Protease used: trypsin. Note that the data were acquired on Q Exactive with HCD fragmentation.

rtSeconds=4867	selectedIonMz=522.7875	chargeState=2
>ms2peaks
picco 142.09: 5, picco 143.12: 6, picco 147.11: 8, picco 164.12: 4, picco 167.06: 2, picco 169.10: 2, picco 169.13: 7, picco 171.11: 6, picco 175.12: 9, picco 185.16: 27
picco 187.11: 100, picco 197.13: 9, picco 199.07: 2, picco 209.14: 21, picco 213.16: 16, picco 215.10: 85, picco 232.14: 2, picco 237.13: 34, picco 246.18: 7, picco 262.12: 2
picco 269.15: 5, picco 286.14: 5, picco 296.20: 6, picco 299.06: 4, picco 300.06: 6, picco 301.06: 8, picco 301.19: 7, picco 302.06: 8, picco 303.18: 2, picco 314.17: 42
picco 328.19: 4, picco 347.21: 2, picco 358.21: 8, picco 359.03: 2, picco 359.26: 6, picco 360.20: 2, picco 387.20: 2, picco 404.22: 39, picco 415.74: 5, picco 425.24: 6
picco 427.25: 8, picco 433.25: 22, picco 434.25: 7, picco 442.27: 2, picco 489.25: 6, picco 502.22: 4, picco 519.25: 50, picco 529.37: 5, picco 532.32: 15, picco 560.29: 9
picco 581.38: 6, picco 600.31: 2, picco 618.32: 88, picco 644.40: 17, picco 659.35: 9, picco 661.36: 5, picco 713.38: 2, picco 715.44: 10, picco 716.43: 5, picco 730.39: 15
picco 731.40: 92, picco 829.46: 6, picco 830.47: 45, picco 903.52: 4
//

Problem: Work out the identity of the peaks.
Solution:
- a2, 187.11
- y7, 731.40
- y6, 618.32
- b2, 215.10
- y5, 519.25
- y8, 830.47
- b3, 314.17
- y4, 404.22
- int VL-CO, 185.16
- int VL, 213.16
- y1, 175.12
- b4, 427.25
- y8^2, 415.74
- int LVD, 328.19
- y5-NH3, 502.22
- y2, 232.14
- y6-H2O, 600.31
- y3, 303.18
- y4-NH3, 387.20

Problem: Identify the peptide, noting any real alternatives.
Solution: DVVLVDTAGR
Probability: 99%
Also possible: nothing close

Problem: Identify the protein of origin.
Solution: Signal recognition particle receptor FtsY (ftsY, R9TBX9, Methanomassiliicoccus intestinalis), residues 403 to 412.